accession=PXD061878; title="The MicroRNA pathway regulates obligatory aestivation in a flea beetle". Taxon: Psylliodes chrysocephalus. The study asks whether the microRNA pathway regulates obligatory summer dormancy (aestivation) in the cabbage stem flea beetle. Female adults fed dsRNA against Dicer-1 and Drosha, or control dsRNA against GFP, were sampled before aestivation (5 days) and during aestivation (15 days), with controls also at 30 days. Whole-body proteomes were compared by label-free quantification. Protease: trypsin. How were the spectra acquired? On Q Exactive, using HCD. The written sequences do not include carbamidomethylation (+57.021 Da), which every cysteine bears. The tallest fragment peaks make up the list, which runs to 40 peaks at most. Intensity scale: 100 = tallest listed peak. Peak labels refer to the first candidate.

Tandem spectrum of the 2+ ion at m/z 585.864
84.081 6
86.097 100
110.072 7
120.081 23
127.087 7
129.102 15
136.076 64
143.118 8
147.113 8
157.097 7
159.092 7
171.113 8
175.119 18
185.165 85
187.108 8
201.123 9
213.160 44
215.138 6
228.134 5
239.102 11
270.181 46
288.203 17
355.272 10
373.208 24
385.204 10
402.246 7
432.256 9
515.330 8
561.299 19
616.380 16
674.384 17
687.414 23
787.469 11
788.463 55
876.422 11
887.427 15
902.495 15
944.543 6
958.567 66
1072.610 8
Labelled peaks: 175.12 (y1), 402.25 (y3), 515.33 (y4), 616.38 (y5), 687.41 (y6), 788.46 (y7), 958.57 (y9), 213.16 (b2), 270.18 (b3), 185.17 (a2), 143.12 (internal-LG-CO), 171.11 (internal-LG), 215.14 (internal-LT), 228.13 (internal-LN), 86.10 (imm. L/I)
Leading candidate: VLGLTATLLNR (confidence 99%)
Calculated monoisotopic mass: 1169.7132 Da
Share of listed intensity explained: 59%
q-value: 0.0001
Protein match: ribonuclease III (PSYICH_LOCUS11024, A0A9P0D668)
Location: 167-177
Order not fixed by the main ion series: V1-L2, L9-N10